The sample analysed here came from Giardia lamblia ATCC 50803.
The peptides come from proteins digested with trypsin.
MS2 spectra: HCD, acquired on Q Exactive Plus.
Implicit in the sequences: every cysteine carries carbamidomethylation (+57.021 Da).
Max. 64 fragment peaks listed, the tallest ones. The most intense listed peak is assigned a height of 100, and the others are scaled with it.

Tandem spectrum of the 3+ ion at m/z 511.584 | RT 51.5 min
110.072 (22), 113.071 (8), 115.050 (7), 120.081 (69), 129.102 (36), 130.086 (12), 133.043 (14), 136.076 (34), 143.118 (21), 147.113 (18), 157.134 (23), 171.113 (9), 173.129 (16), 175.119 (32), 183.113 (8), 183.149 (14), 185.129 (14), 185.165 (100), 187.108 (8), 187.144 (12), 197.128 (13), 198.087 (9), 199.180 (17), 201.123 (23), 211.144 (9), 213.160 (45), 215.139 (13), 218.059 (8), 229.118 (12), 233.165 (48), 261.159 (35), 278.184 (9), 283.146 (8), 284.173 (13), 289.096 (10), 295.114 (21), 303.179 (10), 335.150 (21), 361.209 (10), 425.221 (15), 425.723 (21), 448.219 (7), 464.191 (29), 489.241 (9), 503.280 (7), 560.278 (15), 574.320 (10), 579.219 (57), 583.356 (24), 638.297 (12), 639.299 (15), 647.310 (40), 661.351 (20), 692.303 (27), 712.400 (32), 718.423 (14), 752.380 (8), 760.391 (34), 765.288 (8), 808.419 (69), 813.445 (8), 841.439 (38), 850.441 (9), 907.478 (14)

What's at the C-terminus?
Arginine (R)

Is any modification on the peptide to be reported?
Modifications to report: none.

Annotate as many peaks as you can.
y1: 175.119
y2: 335.150
y3: 464.191
y4: 579.219
y5: 692.303
b5: 583.356
b6: 712.400
b7: 841.439
a7: 813.445
immonium C(cam): 133.043

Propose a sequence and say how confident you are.
#1 LRELAEELDECR - almost certain, 99%

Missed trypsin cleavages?
1: after R2.

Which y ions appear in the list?
y1, y2, y3, y4 and y5.

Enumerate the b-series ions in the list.
b5, b6 and b7.

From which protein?
Ankyrin repeat protein 3 (GL50803_0061564, A0A644EY11, Giardia intestinalis), residues 550 to 561.